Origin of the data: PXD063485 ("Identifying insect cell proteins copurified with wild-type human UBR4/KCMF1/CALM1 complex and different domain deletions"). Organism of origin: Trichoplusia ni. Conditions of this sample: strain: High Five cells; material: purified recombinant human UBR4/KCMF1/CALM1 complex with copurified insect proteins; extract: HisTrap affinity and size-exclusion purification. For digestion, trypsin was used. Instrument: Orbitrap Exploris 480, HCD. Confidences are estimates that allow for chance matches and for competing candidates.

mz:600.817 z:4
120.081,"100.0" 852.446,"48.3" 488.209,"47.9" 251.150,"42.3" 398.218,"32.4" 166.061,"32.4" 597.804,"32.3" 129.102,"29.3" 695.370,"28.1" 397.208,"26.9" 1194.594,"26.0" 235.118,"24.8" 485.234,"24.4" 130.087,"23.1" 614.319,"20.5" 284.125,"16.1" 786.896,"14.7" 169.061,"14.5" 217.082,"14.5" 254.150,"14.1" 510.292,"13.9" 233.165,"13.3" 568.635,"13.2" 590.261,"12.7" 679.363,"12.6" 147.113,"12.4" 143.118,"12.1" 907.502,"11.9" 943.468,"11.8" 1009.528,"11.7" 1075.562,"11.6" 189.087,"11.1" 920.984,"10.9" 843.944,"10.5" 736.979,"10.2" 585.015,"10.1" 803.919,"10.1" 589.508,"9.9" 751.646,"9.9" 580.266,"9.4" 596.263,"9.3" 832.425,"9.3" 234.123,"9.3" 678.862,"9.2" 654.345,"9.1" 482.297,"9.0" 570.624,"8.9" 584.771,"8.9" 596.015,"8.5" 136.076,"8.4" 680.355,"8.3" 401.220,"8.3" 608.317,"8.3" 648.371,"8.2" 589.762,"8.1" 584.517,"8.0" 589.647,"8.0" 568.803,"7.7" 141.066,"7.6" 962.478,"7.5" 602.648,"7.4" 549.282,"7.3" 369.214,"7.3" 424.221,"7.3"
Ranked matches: {"EGLFIHPGELLPHQHPIHSEL": "90%"}
PTMs: none | Explained intensity: 45% | Cleavages seen: 9 of 20 | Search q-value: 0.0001 | Organism: Trichoplusia ni | Neutral mass: 2399.239 Da | Order not shown by the fragments: E1-I5, G8-L10, H13-Q14, P16-I17, H18-L21
Explained peaks:
| m/z | ion |
|---|---|
| 120.081 | imm(F) |
| 169.061 | b2-H2O |
| 284.125 | internal PGE |
| 397.208 | internal PGEL |
| 398.218 | internal FIH |
| 485.234 | y4 |
| 510.292 | internal PGELL |
| 549.282 | y9++ |
| 568.635 | y15+++ |
| 597.804 | y10++ |
| 614.319 | y16+++ |
| 654.345 | y11++ |
| 695.370 | y6 |
| 803.919 | y14++ |
| 832.425 | y7 |
| 852.446 | y15++ |
| 943.468 | y8-NH3 |
| 962.478 | b9-H2O |
| 1075.562 | b10-H2O |
| 1194.594 | y10 |